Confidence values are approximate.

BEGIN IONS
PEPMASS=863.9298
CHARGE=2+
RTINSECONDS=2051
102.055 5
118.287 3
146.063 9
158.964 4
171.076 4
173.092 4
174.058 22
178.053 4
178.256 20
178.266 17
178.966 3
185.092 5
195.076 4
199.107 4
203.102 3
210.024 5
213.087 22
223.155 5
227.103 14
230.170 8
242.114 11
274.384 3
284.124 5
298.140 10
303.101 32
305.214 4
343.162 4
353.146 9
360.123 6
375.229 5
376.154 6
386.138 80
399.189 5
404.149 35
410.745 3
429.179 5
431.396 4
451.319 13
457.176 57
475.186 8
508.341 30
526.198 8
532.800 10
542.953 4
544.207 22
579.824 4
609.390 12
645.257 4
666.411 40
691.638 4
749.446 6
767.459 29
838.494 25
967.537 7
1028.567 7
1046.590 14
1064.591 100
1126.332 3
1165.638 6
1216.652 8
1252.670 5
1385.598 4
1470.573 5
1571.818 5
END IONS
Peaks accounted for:
y1 +K[+304.2071] 451.319
y2 +G 508.341
y3 +T 609.390
y4 +G 666.411
y5 +T 767.459
y6 +A 838.494
y7 +E 967.537
y8 +P 1064.591
y8 2+ 532.800
y9 +T 1165.638
y10 +S 1252.670
b1 +[+42.0106]-M 174.058
b2 +E 303.101
b3 +T 404.149
b4 +A 475.186
y5-H2O 749.446
y8-H2O 1046.590
b3-H2O 386.138
b4-H2O 457.176
b5-H2O 544.207
b6-H2O 645.257
a1 146.063
a3 376.154
TA internal 173.092
TP internal 199.107
PE internal 227.103
PEA internal 298.140
TPEA internal 399.189
imm(E) 102.055
cleaved tag 305.214
Likeliest peptide: [+42.0106]-METASTPEATGTGK[+304.2071] - very high, 99%
Modifications: acetylation on the N-terminus and a TMTpro tag on K14
Formula: C65[13C]7H120N16[15N]2O28S
Monoisotopic mass: 1725.8416 Da
Precursor mass error: +2.0 ppm
Intensity explained: 74%
From protein: Partner of Y14 and mago (Pym1, Q8CHP5)
Location: 1-14
Observed mass: 1725.845 Da

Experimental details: The sample analysed here came from Mus musculus. Experimental condition: material: heart. Protease used: trypsin. The fragmentation method was HCD, and the measurements were made on Orbitrap Fusion Lumos.